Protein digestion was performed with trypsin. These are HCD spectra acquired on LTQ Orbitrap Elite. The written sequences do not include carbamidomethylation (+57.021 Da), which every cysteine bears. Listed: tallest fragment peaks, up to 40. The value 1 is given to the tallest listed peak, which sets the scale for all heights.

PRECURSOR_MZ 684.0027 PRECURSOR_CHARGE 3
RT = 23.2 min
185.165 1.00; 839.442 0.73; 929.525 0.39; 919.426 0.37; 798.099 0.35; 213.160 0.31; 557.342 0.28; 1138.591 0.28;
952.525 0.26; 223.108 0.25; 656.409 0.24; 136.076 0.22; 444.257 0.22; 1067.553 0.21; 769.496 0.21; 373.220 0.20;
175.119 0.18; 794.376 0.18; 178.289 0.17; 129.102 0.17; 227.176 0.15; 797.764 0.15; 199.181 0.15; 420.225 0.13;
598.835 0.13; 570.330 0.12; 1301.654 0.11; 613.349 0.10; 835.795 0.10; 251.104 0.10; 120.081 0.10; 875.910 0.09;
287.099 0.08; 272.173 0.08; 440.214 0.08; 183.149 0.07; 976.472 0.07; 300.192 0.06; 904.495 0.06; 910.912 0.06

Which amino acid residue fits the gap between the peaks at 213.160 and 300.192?
Taking the difference yields 87.032, in agreement with serine (S), residue mass 87.032.

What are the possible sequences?
VISYGNDYADLPEYFKR
Est. probability: 99%
Other contenders: -

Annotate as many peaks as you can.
{"Imm-F": 120.08, "Imm-Y": 136.08, "y1": 175.12, "a2": 185.17, "b2": 213.16, "internal SY-CO": 223.11, "internal SY": 251.10, "internal GND": 287.10, "b3": 300.19, "y6²⁺": 420.23, "y4": 613.35, "y13²⁺": 794.38, "y6": 839.44, "y14²⁺": 875.91, "y15-NH3²⁺": 910.91, "y15²⁺": 919.43, "y7": 952.53, "y8": 1067.55, "y9": 1138.59, "y10": 1301.65}

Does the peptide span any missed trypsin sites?
Missed after K16; count 1.